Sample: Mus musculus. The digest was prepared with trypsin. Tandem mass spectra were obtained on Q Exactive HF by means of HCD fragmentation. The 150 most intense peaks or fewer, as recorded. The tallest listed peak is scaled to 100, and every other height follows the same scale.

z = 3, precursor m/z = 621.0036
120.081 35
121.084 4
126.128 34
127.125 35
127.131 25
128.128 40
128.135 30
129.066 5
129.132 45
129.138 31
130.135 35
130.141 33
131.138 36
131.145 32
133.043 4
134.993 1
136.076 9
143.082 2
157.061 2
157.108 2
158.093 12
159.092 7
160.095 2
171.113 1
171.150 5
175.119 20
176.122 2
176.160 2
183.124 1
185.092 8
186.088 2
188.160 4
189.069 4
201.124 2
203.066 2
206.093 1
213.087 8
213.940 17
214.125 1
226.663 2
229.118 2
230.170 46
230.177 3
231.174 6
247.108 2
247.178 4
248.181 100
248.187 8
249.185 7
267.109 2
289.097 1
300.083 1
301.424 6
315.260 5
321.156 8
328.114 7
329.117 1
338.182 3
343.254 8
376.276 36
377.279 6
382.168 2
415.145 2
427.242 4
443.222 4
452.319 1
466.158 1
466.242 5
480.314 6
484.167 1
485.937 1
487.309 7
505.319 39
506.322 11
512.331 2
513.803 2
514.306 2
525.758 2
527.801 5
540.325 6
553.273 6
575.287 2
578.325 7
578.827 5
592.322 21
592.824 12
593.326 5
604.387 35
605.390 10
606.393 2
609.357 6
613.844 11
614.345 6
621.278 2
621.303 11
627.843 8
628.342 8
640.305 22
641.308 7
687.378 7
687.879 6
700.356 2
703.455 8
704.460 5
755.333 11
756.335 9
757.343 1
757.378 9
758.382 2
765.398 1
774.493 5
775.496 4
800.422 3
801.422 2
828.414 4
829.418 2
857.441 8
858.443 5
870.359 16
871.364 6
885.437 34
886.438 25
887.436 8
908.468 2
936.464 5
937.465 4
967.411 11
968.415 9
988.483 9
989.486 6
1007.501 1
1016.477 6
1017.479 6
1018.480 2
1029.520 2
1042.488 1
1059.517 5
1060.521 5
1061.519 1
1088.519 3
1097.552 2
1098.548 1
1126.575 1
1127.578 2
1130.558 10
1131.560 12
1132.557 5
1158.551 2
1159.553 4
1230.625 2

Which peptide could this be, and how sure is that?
{"RAAQLC[Carbamidomethyl]GAGMAAVVEK[TMT6plex]": 0.99}

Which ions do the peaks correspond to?
126.128 [tag reporter], 127.125 [tag reporter], 127.131 [tag reporter], 128.128 [tag reporter], 128.135 [tag reporter], 129.132 [tag reporter], 129.138 [tag reporter], 130.135 [tag reporter], 130.141 [tag reporter], 131.138 [tag reporter], 131.145 [tag reporter], 133.043 [Imm-C(cam)], 186.088 [int. GAG], 214.125 [b4²⁺], 230.170 [intact tag], 231.174 [intact tag M+1], 289.097 [int. C[Carbamidomethyl]GA], 376.276 [y1], 377.279 [y1 M+1], 427.242 [b4], 443.222 [b9²⁺], 487.309 [y2-H2O], 505.319 [y2], 506.322 [y2 M+1], 512.331 [a5], 540.325 [b5], 604.387 [y3], 605.390 [y3 M+1], 606.393 [y3 M+2], 700.356 [b6], 703.455 [y4], 704.460 [y4 M+1], 757.378 [b7], 758.382 [b7 M+1], 774.493 [y5], 775.496 [y5 M+1], 800.422 [a8], 801.422 [a8 M+1], 828.414 [b8], 829.418 [b8 M+1], 857.441 [a9], 858.443 [a9 M+1], 885.437 [b9], 886.438 [b9 M+1], 887.436 [b9 M+2], 988.483 [a10], 989.486 [a10 M+1], 1016.477 [b10], 1017.479 [b10 M+1], 1018.480 [b10 M+2], 1130.558 [a12], 1131.560 [a12 M+1], 1132.557 [a12 M+2], 1158.551 [b12]